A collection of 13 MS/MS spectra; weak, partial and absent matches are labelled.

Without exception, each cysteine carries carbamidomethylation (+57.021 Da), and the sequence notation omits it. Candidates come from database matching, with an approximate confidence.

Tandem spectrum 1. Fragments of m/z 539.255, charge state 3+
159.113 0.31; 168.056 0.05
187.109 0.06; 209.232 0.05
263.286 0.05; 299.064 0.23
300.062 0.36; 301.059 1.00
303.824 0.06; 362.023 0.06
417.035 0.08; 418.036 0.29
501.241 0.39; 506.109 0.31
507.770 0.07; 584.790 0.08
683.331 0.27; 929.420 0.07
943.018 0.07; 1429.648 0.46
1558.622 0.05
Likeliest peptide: SVNM(ox)TRPPTDPNDR
Conf.: 0.60
Could also be: something else (prob. 0.40)
Neutral mass: 1614.743 Da
Fragment matches:
a2 159.11
b2 187.11
y4 501.24
y10²⁺ 584.79
y12 1429.65

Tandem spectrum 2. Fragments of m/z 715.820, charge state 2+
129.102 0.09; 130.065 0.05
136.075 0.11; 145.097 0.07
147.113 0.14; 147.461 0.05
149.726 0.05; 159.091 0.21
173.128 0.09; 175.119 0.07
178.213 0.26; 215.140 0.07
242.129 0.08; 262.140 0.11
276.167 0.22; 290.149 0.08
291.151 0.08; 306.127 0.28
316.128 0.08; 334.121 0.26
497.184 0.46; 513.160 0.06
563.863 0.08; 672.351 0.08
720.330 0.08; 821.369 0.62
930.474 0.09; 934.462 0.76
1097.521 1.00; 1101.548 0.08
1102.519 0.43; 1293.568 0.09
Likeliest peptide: M(ox)WYLTSQNDTR
Conf.: 0.99
Modified residues: oxidation on M1
Monoisotopic mass: 1429.6296 Da
Intensity explained: 66%
Neutral mass: 1429.625 Da
Stretches of unproven order: M1-W2, S6-D9
Fragment matches:
imm(Y) 136.08
imm(W) 159.09
y1 175.12
LT internal 215.14
y2 276.17
a2 306.13
b2 334.12
b3 497.18
y6 720.33
y7 821.37
y8 934.46
y9 1097.52

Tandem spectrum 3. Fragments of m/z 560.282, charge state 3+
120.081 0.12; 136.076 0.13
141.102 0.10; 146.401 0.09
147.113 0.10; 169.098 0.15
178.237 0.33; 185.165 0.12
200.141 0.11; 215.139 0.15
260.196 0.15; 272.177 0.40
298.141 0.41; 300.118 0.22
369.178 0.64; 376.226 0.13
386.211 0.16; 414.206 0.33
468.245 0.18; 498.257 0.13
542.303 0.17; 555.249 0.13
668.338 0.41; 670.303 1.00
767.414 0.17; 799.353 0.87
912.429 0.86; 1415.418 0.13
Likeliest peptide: WLPAEAVLEGDYSTK
Conf.: 0.90
Modified residues: none
Monoisotopic mass: 1677.8250 Da
Intensity explained: 70%
Neutral mass: 1677.824 Da
Stretches of unproven order: W1-A6, G10-D11, Y12-T14
Fragment matches:
imm(Y) 136.08
PA-CO internal 141.10
y1 147.11
PA internal 169.10
a2 272.18
y5-H2O²⁺ 298.14
PAEA internal 369.18
PAEAV internal 468.25
y4 498.26
b6 668.34
y6 670.30
b7 767.41
y7 799.35
y8 912.43

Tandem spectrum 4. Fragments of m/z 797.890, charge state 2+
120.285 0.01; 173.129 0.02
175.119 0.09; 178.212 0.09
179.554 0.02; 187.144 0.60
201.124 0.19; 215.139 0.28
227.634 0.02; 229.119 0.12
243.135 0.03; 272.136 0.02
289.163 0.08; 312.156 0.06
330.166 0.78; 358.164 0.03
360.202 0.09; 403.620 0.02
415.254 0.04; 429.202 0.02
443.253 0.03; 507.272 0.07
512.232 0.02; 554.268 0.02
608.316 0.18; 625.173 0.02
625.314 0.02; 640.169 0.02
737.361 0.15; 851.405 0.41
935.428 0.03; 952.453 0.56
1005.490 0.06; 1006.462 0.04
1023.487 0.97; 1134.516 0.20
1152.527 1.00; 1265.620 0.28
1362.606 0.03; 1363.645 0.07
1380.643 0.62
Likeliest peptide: TLDIEATNETFANR
Conf.: 0.99
Modified residues: none
Monoisotopic mass: 1593.7635 Da
Intensity explained: 95%
Neutral mass: 1593.765 Da
Stretches of unproven order: T1-L2
Fragment matches:
y1 175.12
a2 187.14
LD-CO internal 201.12
b2 215.14
LD internal 229.12
IE internal 243.14
y2-NH3 272.14
y2 289.16
b3-H2O 312.16
b3 330.17
DIE internal 358.16
y3 360.20
a4 415.25
DIEA internal 429.20
b4 443.25
y4 507.27
y5 608.32
b6-H2O 625.31
y6 737.36
y7 851.41
y8-NH3 935.43
y8 952.45
y9-H2O 1005.49
y9-NH3 1006.46
y9 1023.49
y10-H2O 1134.52
y10 1152.53
y11 1265.62
y12 1380.64

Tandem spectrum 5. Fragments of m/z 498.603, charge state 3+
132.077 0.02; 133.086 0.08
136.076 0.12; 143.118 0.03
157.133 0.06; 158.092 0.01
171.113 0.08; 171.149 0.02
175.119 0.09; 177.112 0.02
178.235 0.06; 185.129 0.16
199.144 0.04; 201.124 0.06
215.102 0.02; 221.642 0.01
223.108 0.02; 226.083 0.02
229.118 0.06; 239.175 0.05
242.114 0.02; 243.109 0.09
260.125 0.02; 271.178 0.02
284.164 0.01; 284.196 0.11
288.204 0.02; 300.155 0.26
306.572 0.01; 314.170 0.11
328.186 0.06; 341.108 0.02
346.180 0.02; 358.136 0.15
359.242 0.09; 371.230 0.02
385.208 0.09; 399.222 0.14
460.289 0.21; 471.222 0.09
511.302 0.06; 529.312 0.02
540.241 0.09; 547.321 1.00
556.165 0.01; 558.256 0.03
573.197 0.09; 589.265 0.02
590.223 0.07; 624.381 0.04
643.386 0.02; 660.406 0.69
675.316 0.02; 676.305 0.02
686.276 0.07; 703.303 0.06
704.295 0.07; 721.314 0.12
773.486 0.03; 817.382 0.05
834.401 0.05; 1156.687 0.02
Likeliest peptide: NQDLSYLISTALR
Conf.: 0.50
Could also be: NQDLSYIISTALR (prob. 0.50)
Neutral mass: 1492.787 Da
Fragment matches under the best match:
imm(Y) 136.08
AL-CO internal 157.13
y1-NH3 158.09
y1 175.12
AL internal 185.13
LS internal 201.12
y4-H2O²⁺ 221.64
b2-NH3 226.08
DL internal 229.12
STA-H2O internal 242.11
b2 243.11
STA internal 260.13
y2-NH3 271.18
y2 288.20
b3-NH3 341.11
b3 358.14
y3 359.24
y4 460.29
b4 471.22
y5-H2O 529.31
b5-H2O 540.24
y5 547.32
b5 558.26
y6-NH3 643.39
y6 660.41
b6-H2O 703.30
b6-NH3 704.30
b6 721.31
y7 773.49
b7-NH3 817.38
b7 834.40

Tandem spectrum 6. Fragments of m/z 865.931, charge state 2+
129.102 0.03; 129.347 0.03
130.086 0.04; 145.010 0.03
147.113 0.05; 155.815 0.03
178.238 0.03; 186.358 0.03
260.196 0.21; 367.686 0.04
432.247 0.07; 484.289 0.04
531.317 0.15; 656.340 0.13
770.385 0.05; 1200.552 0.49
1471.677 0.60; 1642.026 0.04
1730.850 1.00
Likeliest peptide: VREVGDNVESDVGDLK
Conf.: 0.90
Modified residues: none
Monoisotopic mass: 1729.8483 Da
Intensity explained: 93%
Neutral mass: 1729.847 Da
Stretches of unproven order: V1-V4, G5-D6, V8-D11, G13-D14
Fragment matches:
y1-H2O 129.10
y1-NH3 130.09
y1 147.11
y2 260.20
y4 432.25
b4 484.29
y5 531.32
b6 656.34
b7 770.39
b11 1200.55
b14 1471.68
p 1730.85

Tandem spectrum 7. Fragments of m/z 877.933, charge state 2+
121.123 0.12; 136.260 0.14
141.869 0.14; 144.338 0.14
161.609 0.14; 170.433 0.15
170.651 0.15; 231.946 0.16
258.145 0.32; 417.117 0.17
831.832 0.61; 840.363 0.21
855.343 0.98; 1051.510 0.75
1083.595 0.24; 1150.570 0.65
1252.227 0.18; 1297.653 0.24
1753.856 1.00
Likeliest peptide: TGVAEFVTNEATTTWK
Conf.: 0.90
Modified residues: none
Monoisotopic mass: 1753.8523 Da
Intensity explained: 30%
Neutral mass: 1753.851 Da
Stretches of unproven order: T1-V3, A4-E5, T8-K16
Fragment matches:
b3 258.15
y9 1051.51
y10 1150.57
y11 1297.65

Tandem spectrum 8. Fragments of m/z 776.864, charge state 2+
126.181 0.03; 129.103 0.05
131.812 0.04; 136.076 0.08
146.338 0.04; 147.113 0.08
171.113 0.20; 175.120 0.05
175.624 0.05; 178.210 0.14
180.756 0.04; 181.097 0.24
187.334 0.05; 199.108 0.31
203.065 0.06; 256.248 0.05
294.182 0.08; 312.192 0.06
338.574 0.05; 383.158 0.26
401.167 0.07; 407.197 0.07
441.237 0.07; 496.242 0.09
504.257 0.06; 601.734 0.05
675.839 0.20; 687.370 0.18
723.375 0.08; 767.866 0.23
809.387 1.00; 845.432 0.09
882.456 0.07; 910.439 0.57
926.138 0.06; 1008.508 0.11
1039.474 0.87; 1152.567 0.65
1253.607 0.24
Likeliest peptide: SDPTIETPFGTMEK
Conf.: 0.99
Modified residues: none
Monoisotopic mass: 1551.7127 Da
Intensity explained: 80%
Neutral mass: 1551.713 Da
Stretches of unproven order: S1-D2, P8-T11, M12-E13
Fragment matches:
y1-H2O 129.10
y1 147.11
PT-CO internal 171.11
PT-H2O internal 181.10
PT internal 199.11
b2 203.07
PTI-H2O internal 294.18
PTI internal 312.19
b4-H2O 383.16
b4 401.17
y3 407.20
PTIE internal 441.24
b5-H2O 496.24
y12²⁺ 675.84
p-H2O²⁺ 767.87
y7 809.39
y8 910.44
y9 1039.47
y10 1152.57
y11 1253.61

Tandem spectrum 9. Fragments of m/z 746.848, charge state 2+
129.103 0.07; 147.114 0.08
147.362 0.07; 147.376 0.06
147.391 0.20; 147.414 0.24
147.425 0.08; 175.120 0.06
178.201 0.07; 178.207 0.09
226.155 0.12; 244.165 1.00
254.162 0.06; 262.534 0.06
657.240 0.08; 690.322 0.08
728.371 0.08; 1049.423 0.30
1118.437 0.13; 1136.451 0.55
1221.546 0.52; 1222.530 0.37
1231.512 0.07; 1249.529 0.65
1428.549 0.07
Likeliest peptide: RPFSSDDEDSIPK
Conf.: 0.99
Modified residues: none
Monoisotopic mass: 1491.6842 Da
Intensity explained: 78%
Neutral mass: 1491.681 Da
Stretches of unproven order: R1-P2, F3-D6, D7-D9
Fragment matches:
y1-H2O 129.10
y1 147.11
y2-H2O 226.16
y2 244.17
b2 254.16
b6 690.32
b9 1049.42
b10-H2O 1118.44
b10 1136.45
y11-H2O 1221.55
y11-NH3 1222.53
b11-H2O 1231.51
b11 1249.53

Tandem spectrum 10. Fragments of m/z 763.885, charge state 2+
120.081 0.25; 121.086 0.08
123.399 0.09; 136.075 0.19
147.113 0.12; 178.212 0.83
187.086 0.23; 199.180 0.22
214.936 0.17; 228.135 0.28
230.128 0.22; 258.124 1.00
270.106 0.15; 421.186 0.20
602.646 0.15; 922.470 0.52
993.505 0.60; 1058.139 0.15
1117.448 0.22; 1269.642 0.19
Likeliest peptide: AWYLAANDQSFLK
Conf.: 0.90
Modified residues: none
Monoisotopic mass: 1525.7565 Da
Intensity explained: 56%
Neutral mass: 1525.755 Da
Stretches of unproven order: A1-W2, A6-L12
Fragment matches:
imm(F) 120.08
imm(Y) 136.08
y1 147.11
a2 230.13
b2 258.12
b3 421.19
y8 922.47
y9 993.51
y11 1269.64

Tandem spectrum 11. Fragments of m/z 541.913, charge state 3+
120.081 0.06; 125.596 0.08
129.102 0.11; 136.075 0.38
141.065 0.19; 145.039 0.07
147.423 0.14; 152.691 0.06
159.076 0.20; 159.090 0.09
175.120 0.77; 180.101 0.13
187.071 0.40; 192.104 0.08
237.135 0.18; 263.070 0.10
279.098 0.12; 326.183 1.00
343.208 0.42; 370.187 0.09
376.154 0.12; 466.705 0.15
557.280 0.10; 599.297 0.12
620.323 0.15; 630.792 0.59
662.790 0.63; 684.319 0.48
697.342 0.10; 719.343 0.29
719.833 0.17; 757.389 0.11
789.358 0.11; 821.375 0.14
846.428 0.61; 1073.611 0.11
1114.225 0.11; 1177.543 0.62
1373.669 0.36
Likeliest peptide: GELM(ox)DLQHGSAFM(ox)R
Conf.: 0.90
Modified residues: oxidation on M4 and oxidation on M13
Monoisotopic mass: 1622.7181 Da
Intensity explained: 49%
Neutral mass: 1622.717 Da
Stretches of unproven order: G1-E2, D5-Q7, G9-M13
Fragment matches:
imm(F) 120.08
a2 159.08
y1 175.12
b2 187.07
LM(ox)D internal 376.15
y8-NH3²⁺ 466.71
y11-CH4SO²⁺ 630.79
y11²⁺ 662.79
y6 684.32
y12²⁺ 719.34
y7 821.38
y10 1177.54
y12-CH4SO 1373.67

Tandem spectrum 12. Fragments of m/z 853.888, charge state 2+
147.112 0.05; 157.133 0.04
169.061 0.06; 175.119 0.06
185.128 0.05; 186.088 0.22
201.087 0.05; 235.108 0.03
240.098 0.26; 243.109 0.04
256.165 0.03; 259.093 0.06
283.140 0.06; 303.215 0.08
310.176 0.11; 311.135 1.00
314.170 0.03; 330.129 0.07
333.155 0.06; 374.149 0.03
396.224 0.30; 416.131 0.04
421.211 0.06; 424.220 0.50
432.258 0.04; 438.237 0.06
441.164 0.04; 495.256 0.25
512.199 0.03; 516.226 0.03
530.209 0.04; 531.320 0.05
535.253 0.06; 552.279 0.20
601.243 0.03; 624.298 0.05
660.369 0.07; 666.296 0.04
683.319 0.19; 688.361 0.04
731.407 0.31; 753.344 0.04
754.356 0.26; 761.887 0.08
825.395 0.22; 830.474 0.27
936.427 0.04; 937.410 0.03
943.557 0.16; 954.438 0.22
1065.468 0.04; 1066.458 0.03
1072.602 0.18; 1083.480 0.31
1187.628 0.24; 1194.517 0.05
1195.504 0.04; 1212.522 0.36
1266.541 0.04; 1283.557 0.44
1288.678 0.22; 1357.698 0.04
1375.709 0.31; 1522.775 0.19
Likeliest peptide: (pyro)-QQALAEEEAAMNQYK
Conf.: 0.99
Modified residues: cyclisation to pyroglutamate on the N-terminus
Monoisotopic mass: 1705.7618 Da
Intensity explained: 66%
Neutral mass: 1705.761 Da
Stretches of unproven order: Q1-Q2
Fragment matches:
y1 147.11
AL-CO internal 157.13
AL internal 185.13
AE internal 201.09
b2 240.10
NQ internal 243.11
ALA internal 256.17
EE internal 259.09
a3 283.14
y2 310.18
b3 311.14
LAE internal 314.17
AEE internal 330.13
MNQ internal 374.15
a4 396.22
y3-NH3 421.21
b4 424.22
y3 438.24
b5 495.26
y4-NH3 535.25
y4 552.28
b6 624.30
y5-NH3 666.30
y5 683.32
b7 753.34
y6 754.36
y7 825.40
y8-H2O 936.43
y8-NH3 937.41
y8 954.44
y9-H2O 1065.47
y9-NH3 1066.46
y9 1083.48
y10-H2O 1194.52
y10-NH3 1195.50
y10 1212.52
y11-NH3 1266.54
y11 1283.56

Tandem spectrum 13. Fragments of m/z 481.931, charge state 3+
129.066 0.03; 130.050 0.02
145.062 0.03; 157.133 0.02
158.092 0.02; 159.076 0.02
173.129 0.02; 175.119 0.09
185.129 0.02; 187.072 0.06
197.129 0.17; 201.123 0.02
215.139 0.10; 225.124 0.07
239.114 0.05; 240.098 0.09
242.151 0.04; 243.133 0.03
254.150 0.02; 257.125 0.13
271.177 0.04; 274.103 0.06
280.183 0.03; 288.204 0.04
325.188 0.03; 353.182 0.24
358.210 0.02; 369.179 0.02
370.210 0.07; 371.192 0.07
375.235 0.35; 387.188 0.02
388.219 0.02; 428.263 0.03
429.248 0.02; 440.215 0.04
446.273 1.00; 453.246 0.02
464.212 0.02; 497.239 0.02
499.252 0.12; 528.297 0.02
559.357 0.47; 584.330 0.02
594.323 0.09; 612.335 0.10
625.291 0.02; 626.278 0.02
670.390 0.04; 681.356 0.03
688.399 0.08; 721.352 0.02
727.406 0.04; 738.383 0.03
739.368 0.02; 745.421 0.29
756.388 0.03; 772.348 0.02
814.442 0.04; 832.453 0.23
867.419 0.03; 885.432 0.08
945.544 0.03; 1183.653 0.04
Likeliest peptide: EIQQLSGEIASLR
Conf.: 0.99
Modified residues: none
Monoisotopic mass: 1442.7729 Da
Intensity explained: 88%
Neutral mass: 1442.771 Da
Stretches of unproven order: E1-I2
Fragment matches:
SG internal 145.06
IA-CO internal 157.13
y1-NH3 158.09
AS internal 159.08
LS-CO internal 173.13
y1 175.12
IA internal 185.13
GE internal 187.07
LS internal 201.12
a2 215.14
b2-H2O 225.12
IQ internal 242.15
b2 243.13
QQ internal 257.13
y2-NH3 271.18
SGE internal 274.10
y5²⁺ 280.18
y2 288.20
b3-H2O 353.18
y3-NH3 358.21
IQQ internal 370.21
b3 371.19
y3 375.24
LSGE internal 387.19
y4-H2O 428.26
y4-NH3 429.25
y4 446.27
b4 499.25
y10-H2O²⁺ 528.30
y5 559.36
b5-H2O 594.32
b5 612.34
y6-H2O 670.39
b6-H2O 681.36
y6 688.40
y7-H2O 727.41
b7-H2O 738.38
b7-NH3 739.37
y7 745.42
b7 756.39
y8-H2O 814.44
y8 832.45
b8-H2O 867.42
b8 885.43
y9 945.54
y11-H2O 1183.65

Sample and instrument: Organisms in this study: Spodoptera frugiperda and Trichoplusia ni. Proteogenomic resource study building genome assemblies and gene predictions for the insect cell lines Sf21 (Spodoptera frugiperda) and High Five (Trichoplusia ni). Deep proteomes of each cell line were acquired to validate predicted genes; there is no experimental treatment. Enzymatic digestion was performed using trypsin. Fragment peaks have been charge-reduced to 1+ wherever their charge could be determined.